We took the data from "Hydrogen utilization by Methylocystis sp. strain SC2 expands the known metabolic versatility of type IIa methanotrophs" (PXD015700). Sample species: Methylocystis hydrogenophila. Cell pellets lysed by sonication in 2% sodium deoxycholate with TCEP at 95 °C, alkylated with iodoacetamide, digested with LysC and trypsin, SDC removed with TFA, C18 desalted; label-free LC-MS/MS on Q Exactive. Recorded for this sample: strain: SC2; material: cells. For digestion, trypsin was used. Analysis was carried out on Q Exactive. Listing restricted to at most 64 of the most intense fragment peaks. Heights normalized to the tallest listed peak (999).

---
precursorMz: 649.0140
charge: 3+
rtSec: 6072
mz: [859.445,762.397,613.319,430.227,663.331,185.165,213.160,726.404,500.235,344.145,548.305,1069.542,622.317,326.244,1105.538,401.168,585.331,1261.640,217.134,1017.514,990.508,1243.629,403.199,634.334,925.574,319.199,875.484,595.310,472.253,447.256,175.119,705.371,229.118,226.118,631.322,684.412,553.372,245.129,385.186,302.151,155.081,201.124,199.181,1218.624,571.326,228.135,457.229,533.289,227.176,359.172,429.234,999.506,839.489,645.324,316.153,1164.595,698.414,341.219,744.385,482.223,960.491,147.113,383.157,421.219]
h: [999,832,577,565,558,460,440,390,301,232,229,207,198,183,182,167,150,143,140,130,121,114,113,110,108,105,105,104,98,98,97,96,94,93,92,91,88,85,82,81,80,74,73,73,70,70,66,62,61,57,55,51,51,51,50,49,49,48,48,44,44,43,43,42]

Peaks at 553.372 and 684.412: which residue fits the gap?
Gap 131.040: methionine (M), residue mass 131.040.

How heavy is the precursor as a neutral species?
A neutral mass of 1944.020 Da follows from (m/z − 1.00728) × 3.

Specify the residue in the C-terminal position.
The residue is arginine (R).

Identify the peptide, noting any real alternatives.
VIIVAGMPFGTPGATNMIR (90%)

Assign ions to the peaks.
{"y1+ +R": 175.12, "y4+ +NMI": 533.29, "y5+ +T": 634.33, "y6+ +A": 705.37, "y7+ +G": 762.40, "y8+ +P": 859.45, "y8++": 430.23, "y9+ +T": 960.49, "y10+ +G": 1017.51, "y12+ +PF": 1261.64, "y12++": 631.32, "b2+ +VI": 213.16, "b3+ +I": 326.24, "b6+ +VAG": 553.37, "b7+ +M": 684.41, "y7-H2O+": 744.39, "y8-H2O++": 421.22, "y10-H2O+": 999.51, "y12-H2O+": 1243.63, "y12-H2O++": 622.32, "a2+": 185.17, "int(PG)": 155.08, "int(II-CO)": 199.18, "int(PF-CO)": 217.13, "int(PGA)": 226.12, "int(II)": 227.18, "int(VAG)": 228.14, "int(PF)": 245.13, "int(PFG)": 302.15, "int(IVAG)": 341.22, "int(NMI)": 359.17, "int(PFGT)": 403.20}
Likely interfering peptide: PSSEVLIIDDLVDTGATAK (3+, m/z 648.68): y1+ 147.11, y3+ 319.20, b4+ 401.17, y5+ 447.26, b5+ 500.24, y6+ 548.31, b6+ 613.32, y7+ 663.33, b7+ 726.40, b8+ 839.49, y9+ 875.48, y10+ 990.51, b10+ 1069.54, y11+ 1105.54, y12+ 1218.62